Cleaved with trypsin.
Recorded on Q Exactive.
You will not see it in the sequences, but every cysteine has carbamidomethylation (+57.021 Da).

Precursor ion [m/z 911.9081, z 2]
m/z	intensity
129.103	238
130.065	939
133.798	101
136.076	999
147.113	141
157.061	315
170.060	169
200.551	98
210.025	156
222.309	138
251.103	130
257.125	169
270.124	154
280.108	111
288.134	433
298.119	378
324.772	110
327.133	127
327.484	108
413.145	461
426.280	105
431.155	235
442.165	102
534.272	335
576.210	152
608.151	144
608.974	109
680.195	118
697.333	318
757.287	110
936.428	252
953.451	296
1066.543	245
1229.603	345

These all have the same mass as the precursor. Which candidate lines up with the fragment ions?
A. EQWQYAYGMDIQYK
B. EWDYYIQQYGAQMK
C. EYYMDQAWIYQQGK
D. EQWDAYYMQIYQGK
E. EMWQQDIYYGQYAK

B.

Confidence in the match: firm
Fragment assignments:
129.103,y1-H2O
136.076,imm(Y)
147.113,y1
257.125,int(QQ)
288.134,a2
298.119,b2-H2O
327.133,int(YY)
413.145,b3-H2O
431.155,b3
442.165,int(DYY)
534.272,y5
576.210,b4-H2O
697.333,y6
757.287,b5
936.428,y8-NH3
953.451,y8
1066.543,y9
1229.603,y10